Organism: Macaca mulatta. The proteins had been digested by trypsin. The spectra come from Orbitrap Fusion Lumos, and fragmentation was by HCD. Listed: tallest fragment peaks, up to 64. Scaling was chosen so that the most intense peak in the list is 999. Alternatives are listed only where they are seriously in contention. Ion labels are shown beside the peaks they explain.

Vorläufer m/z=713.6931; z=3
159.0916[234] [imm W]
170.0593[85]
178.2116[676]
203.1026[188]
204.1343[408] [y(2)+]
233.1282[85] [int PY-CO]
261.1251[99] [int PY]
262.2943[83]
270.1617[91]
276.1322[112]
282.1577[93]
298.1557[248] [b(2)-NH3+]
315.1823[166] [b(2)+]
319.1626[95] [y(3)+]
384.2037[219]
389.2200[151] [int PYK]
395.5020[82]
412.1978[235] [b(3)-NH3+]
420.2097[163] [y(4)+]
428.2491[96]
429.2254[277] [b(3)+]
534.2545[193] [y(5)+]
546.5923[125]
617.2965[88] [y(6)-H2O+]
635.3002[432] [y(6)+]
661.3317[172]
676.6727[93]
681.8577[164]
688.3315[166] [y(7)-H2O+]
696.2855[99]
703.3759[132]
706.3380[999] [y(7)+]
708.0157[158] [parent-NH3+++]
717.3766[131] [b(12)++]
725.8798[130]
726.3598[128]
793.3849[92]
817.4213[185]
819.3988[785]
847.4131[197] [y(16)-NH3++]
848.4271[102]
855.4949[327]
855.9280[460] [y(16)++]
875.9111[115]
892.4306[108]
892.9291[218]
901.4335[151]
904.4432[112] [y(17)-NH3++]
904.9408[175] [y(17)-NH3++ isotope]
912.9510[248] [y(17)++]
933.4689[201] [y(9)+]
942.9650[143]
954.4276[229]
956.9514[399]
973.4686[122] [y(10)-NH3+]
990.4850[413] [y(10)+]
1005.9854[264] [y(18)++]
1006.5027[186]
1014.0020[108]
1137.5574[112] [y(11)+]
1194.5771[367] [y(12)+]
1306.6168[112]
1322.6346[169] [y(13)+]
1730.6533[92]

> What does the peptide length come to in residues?
Number of residues: 19.

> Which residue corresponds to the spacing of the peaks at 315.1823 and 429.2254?
It works out to 114.0431, which fits asparagine (N) (residue mass 114.0429).

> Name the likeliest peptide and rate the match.
KWNPYKQGFGNIATNTDGK
Chance of being right: 99%

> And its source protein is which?
Fibrinogen beta chain (FGB, F6UZ87), residues 295 to 313; the same sequence is also encoded elsewhere (other genes: 1).

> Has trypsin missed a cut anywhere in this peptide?
Count: 2. Location: after K1 and K6.